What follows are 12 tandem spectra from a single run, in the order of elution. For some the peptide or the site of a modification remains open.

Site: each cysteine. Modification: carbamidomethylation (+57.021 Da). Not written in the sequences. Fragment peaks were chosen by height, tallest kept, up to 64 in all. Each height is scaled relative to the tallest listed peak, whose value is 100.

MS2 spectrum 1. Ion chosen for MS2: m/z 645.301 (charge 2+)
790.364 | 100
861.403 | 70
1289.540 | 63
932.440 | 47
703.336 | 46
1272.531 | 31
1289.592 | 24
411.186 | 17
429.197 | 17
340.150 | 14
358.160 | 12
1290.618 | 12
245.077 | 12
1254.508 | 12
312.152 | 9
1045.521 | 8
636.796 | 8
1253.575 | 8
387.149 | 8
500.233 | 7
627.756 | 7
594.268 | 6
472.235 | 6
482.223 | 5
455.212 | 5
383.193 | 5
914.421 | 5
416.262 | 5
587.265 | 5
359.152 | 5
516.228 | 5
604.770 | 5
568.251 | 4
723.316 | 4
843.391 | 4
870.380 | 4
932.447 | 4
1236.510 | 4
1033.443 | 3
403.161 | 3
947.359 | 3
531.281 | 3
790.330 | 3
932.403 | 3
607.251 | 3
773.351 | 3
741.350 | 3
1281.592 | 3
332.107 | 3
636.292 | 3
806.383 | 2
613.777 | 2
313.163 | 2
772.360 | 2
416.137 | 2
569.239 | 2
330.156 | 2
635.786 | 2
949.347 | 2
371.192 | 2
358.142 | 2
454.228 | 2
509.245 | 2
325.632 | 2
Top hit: EDIAASGDDQLR (very high)
Assigned peaks: 245.077 b2; 340.150 b3-H2O; 358.160 b3; 371.192 internal DIAA; 411.186 b4-H2O; 416.137 internal GDDQ; 416.262 y3; 429.197 b4; 472.235 a5; 482.223 b5-H2O; 500.233 b5; 531.281 y4; 587.265 b6; 636.292 p-H2O++; 703.336 y6; 772.360 y7-H2O; 790.364 y7; 843.391 y8-H2O; 861.403 y8; 914.421 y9-H2O; 932.440 y9; 1045.521 y10; 1289.592 p

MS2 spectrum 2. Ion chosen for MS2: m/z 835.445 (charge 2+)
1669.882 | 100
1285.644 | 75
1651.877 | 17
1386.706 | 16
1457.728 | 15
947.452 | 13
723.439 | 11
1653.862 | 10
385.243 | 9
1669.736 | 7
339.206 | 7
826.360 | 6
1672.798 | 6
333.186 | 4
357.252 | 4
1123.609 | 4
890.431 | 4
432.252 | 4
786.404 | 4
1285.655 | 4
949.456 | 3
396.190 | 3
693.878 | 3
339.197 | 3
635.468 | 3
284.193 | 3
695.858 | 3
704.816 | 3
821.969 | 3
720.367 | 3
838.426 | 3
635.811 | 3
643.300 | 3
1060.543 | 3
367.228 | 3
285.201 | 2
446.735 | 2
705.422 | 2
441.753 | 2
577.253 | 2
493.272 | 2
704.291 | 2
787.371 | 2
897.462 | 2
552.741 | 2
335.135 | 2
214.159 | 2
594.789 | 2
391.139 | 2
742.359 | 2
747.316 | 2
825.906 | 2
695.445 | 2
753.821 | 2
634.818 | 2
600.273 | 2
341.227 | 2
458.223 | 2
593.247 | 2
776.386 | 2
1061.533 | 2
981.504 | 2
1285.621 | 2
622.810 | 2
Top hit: VIATPQLGNTQDVSAR (very high)
Assigned peaks: 284.193 b3; 333.186 y3; 367.228 b4-H2O; 385.243 b4; 432.252 y4; 634.818 y12-NH3++; 695.445 a7; 705.422 b7-H2O; 720.367 y14-H2O++; 723.439 b7; 776.386 y7; 890.431 y8; 947.452 y9; 1060.543 y10; 1123.609 b11; 1285.655 y12; 1386.706 y13; 1457.728 y14; 1669.882 p

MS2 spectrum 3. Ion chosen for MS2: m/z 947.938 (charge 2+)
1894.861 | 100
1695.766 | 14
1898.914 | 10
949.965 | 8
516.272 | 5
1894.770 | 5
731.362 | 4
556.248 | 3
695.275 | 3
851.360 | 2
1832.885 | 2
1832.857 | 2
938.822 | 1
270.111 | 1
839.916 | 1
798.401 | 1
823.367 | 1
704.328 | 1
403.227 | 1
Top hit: AQPMQPEHAEWLAACR (low)
Assigned peaks: 556.248 b5; 1695.766 y14; 1894.861 p

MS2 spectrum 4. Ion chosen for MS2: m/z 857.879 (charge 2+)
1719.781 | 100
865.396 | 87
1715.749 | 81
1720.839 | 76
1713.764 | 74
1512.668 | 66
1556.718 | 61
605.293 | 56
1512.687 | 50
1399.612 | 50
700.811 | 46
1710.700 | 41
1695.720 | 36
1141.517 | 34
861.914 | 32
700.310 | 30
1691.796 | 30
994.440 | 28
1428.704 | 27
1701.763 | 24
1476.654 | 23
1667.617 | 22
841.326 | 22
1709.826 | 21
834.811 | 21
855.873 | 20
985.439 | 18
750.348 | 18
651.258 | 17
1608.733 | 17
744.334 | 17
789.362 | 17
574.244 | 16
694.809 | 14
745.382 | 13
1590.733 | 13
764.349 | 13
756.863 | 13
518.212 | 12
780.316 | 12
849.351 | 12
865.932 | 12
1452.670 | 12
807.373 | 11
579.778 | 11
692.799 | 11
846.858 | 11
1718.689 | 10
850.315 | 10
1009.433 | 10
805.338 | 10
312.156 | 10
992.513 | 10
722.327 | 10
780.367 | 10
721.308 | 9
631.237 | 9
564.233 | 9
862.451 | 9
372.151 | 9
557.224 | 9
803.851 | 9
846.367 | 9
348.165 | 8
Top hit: KAFEEPYEFQDQPS (high)
Assigned peaks: 557.224 y5-NH3; 574.244 y5; 605.293 b5; 692.799 b11++; 721.308 y6; 849.351 p-NH3++; 865.396 b7; 994.440 b8; 1141.517 b9; 1512.668 b12

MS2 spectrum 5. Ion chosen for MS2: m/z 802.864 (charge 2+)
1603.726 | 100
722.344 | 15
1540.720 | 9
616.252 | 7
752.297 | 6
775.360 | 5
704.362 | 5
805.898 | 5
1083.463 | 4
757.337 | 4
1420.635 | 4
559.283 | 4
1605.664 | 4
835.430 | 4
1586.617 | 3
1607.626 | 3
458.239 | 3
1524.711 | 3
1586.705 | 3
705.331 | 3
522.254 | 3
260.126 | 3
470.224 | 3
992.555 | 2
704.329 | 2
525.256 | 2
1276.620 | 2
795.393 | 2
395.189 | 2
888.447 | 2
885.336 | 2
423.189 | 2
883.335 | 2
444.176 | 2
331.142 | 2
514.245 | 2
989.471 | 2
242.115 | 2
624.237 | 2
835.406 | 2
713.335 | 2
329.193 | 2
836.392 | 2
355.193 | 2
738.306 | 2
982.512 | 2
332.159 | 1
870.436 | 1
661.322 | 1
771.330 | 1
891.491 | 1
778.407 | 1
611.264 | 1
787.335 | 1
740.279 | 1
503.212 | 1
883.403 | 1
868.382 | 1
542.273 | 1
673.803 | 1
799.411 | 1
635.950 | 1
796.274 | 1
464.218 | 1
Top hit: STAYVSIMQGCEMK (high)
Assigned peaks: 242.115 b3-H2O; 260.126 b3; 395.189 a4; 423.189 b4; 522.254 b5; 624.237 y5; 704.362 b7-H2O; 752.297 y6; 835.406 b8-H2O; 883.335 y7; 1083.463 y9

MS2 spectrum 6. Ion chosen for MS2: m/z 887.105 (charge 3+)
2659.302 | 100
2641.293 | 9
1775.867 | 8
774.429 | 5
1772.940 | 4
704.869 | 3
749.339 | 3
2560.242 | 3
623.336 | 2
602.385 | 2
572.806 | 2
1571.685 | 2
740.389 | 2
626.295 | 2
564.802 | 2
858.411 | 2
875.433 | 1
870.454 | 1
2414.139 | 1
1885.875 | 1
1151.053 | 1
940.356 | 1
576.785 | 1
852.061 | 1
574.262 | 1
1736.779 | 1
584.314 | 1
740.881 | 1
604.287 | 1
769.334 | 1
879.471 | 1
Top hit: VNTNGNHVSWAAYTQELGDKDIVK (high)
Assigned peaks: 572.806 y10++; 602.385 y5; 623.336 y11++; 626.295 b12++; 704.869 y12++; 740.389 y13++; 749.339 b14-H2O++; 774.429 y7; 1885.875 b17; 2414.139 b22; 2560.242 y23; 2659.302 p

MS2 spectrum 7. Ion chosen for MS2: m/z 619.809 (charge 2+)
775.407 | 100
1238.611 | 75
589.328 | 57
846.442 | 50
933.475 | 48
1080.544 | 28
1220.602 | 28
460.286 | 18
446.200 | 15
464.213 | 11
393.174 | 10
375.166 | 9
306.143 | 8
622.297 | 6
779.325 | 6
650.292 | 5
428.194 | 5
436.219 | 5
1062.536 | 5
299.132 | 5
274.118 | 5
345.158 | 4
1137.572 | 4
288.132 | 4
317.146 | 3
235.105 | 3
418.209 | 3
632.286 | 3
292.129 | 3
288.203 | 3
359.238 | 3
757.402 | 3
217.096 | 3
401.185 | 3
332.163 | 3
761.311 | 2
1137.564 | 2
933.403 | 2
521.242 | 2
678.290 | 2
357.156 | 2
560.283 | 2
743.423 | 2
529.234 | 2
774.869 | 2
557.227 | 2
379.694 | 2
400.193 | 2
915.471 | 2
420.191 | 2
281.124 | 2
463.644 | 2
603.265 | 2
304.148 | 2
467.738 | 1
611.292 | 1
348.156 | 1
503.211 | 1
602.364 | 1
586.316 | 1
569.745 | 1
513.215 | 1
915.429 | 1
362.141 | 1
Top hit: TGFSAWETALR (very high)
Assigned peaks: 217.096 internal FS-H2O; 235.105 internal FS; 274.118 internal GFS-H2O; 288.132 b3-H2O; 288.203 y2; 292.129 internal GFS; 306.143 b3; 359.238 y3; 375.166 b4-H2O; 379.694 y6-NH3++; 393.174 b4; 436.219 a5; 446.200 b5-H2O; 460.286 y4; 464.213 b5; 560.283 y10-H2O++; 589.328 y5; 611.292 p-NH3++; 622.297 a6; 632.286 b6-H2O; 650.292 b6; 757.402 y6-H2O; 775.407 y6; 779.325 b7; 846.442 y7; 915.471 y8-H2O; 933.403 b9-H2O; 933.475 y8; 1062.536 y9-H2O; 1080.544 y9; 1137.572 y10; 1238.611 p

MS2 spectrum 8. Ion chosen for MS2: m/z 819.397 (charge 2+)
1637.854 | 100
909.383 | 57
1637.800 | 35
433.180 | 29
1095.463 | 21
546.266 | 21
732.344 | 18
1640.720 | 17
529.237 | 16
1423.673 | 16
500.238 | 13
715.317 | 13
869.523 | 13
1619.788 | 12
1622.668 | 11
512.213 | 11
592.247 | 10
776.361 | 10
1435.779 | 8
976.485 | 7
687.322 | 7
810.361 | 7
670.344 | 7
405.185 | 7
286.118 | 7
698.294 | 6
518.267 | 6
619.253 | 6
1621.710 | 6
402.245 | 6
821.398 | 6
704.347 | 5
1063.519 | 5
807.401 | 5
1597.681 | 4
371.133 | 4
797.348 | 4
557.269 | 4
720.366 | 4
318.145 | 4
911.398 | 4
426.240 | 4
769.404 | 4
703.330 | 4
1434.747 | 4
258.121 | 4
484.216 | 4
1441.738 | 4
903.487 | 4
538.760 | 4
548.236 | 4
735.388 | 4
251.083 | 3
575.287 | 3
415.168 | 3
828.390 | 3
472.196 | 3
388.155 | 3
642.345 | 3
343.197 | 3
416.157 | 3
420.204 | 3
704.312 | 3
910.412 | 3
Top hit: TLQTMSSIDQMLNR (high)
Assigned peaks: 343.197 b3; 402.245 y3; 557.269 b5-H2O; 575.287 b5; 703.330 y12-H2O++; 976.485 y8; 1063.519 y9; 1423.673 y12; 1637.800 p

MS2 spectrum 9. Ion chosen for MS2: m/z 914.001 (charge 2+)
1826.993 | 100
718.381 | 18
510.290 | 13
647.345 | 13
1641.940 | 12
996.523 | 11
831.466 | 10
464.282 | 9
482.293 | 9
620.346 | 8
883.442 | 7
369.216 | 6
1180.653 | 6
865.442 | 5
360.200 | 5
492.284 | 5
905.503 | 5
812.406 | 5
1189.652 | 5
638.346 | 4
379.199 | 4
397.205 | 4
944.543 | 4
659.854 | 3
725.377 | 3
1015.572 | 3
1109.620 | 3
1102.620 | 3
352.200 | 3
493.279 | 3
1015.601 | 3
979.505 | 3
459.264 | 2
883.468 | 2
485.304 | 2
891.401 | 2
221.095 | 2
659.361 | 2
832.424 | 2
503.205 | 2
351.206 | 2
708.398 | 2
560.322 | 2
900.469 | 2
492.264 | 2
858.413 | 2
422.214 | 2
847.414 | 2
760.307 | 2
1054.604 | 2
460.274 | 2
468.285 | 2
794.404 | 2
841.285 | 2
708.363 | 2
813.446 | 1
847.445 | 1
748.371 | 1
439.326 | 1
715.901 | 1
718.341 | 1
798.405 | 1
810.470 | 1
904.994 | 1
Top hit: EGPIIQSSALIASTVGQR (very high)
Assigned peaks: 360.200 y3; 379.199 b4-H2O; 397.205 b4; 459.264 y4; 482.293 a5; 492.284 b5-H2O; 510.290 b5; 560.322 y5; 620.346 b6-H2O; 638.346 b6; 647.345 y6; 659.361 y13++; 708.363 b7-NH3; 715.901 y14++; 718.381 y7; 725.377 b7; 794.404 b8-H2O; 812.406 b8; 813.446 y8-H2O; 831.466 y8; 865.442 b9-H2O; 883.442 b9; 904.994 p-H2O++; 905.503 p-NH3++; 944.543 y9; 979.505 b10-NH3; 996.523 b10; 1015.601 y10; 1102.620 y11; 1109.620 b11; 1180.653 b12; 1189.652 y12; 1826.993 p

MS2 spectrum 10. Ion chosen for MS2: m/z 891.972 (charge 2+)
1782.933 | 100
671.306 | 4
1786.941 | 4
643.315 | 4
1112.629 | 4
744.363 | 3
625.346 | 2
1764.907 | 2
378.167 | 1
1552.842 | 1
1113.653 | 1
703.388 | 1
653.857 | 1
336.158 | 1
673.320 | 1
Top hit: TEFVGHPLVDEIASIR (high)
Assigned peaks: 378.167 b3; 625.346 y11++; 643.315 a6; 653.857 y12++; 671.306 b6; 703.388 y13++; 1112.629 y10; 1552.842 y14; 1782.933 p

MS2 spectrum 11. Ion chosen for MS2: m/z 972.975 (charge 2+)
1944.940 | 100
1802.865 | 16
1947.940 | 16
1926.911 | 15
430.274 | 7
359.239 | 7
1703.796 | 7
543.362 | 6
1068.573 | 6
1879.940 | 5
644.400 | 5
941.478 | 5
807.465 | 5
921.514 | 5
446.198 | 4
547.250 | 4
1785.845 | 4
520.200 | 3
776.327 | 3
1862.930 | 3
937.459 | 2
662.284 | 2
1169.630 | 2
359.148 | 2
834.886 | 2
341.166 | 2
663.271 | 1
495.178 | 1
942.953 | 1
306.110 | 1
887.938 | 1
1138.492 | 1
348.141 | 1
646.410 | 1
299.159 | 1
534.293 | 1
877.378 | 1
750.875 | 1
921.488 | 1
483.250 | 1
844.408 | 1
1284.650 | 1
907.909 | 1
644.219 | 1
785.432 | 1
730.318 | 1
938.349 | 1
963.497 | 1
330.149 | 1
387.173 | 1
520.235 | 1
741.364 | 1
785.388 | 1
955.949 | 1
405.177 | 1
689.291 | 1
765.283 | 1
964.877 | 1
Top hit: AAVGM[+15.9949]TDNTFNYTLAALR (very high)
Assigned peaks: 306.110 internal GM[+15.9949]T; 359.239 y3; 405.177 internal VGM[+15.9949]T; 430.274 y4; 543.362 y5; 547.250 b6; 644.400 y6; 662.284 b7; 741.364 y13-H2O++; 776.327 b8; 807.465 y7; 877.378 b9; 921.514 y8; 937.459 y17++; 1068.573 y9; 1138.492 b11; 1169.630 y10; 1703.796 y15; 1785.845 y16-NH3; 1802.865 y16; 1944.940 p

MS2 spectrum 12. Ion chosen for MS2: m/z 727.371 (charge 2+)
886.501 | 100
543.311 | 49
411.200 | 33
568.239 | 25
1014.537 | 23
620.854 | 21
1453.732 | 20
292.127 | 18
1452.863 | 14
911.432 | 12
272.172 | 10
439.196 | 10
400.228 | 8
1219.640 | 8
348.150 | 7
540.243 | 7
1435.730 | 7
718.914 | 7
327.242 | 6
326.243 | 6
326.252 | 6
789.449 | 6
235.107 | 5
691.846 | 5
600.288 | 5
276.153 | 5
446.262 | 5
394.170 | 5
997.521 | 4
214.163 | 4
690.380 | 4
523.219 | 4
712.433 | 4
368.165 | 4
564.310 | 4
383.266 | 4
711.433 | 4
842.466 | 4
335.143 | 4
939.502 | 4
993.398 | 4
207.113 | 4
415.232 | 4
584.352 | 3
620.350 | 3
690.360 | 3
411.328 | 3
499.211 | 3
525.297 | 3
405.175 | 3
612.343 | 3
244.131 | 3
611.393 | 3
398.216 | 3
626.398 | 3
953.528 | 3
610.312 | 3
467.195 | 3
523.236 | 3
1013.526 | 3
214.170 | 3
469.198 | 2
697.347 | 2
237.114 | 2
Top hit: AYGFEPVFPGLEK (very high)
Assigned peaks: 207.113 a2; 235.107 b2; 276.153 y2; 292.127 b3; 411.200 a4; 415.232 internal FPGL; 439.196 b4; 446.262 y4; 525.297 y5-H2O; 540.243 a5; 543.311 y5; 568.239 b5; 610.312 y11++; 690.380 y6; 691.846 y12++; 789.449 y7; 886.501 y8; 911.432 b8; 997.521 y9-H2O; 1219.640 y11; 1453.732 p
Another precursor seems to contribute: LVLLGNTDLLQPR, charge 2, m/z 726.43; its peaks: 272.172 y2; 326.243 b3; 400.228 y3; 626.398 y5; 711.433 b7; 842.466 y7

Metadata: The sample was obtained from Akkermansia muciniphila ATCC BAA-835. Sample details: strain: ATCC BAA-835; treatment: monoculture; medium: BHI base medium; material: cell pellet; time: 24 h. Digest: trypsin. Acquisition instrument: timsTOF Pro.